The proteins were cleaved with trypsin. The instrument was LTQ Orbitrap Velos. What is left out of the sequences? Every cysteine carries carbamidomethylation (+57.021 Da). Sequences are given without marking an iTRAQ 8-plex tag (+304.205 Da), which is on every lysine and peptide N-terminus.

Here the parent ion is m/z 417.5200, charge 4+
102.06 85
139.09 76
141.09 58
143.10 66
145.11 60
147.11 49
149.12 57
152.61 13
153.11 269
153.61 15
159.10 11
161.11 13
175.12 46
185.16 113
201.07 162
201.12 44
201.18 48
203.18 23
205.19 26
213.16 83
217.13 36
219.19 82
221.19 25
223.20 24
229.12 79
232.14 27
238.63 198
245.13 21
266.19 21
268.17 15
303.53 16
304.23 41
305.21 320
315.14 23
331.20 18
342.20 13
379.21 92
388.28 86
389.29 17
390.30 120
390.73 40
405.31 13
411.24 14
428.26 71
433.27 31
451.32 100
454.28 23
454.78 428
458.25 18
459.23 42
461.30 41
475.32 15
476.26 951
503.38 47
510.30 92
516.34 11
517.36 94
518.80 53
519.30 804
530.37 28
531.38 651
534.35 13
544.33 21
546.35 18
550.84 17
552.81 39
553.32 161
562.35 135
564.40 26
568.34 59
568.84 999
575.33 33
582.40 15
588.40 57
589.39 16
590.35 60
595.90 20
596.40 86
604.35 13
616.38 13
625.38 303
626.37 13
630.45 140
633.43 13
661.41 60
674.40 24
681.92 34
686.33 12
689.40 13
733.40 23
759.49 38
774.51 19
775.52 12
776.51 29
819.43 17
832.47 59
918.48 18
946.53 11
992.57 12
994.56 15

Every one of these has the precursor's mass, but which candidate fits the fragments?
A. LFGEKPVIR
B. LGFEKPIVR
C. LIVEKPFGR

LIVEKPFGR, option C. A count of matched b and y ions gives 2 for A, 3 for B and 14 for C.

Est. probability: 99%
Identified fragments: y_7^2+ = 568.84 | y_4 = 476.26 | y_6^2+ = 519.30 | b_2 = 531.38 | y_5^2+ = 454.78 | whole tag = 305.21 | y_8^2+ = 625.38 | y_4^2+ = 238.63 | b_3 = 630.45 | internal EK = 562.35 | a_1 = 390.30 | internal IV-CO = 185.16 | y_6-H2O^2+ = 510.30 | y_3 = 379.21 | b_5^2+ = 596.40 | immonium E = 102.06 | internal IV = 213.16 | internal VE = 229.12 | a_2 = 503.38 | y_1 = 175.12 | internal VE-CO = 201.12 | y_4-NH3 = 459.23 | b_4 = 759.49 | internal PF-CO = 217.13 | y_2 = 232.14 | internal PF = 245.13 | internal IVEK = 774.51 | y_4-H2O = 458.25 | y_5^3+ = 303.53 | internal IVE = 342.20 | y_8-H2O^2+ = 616.38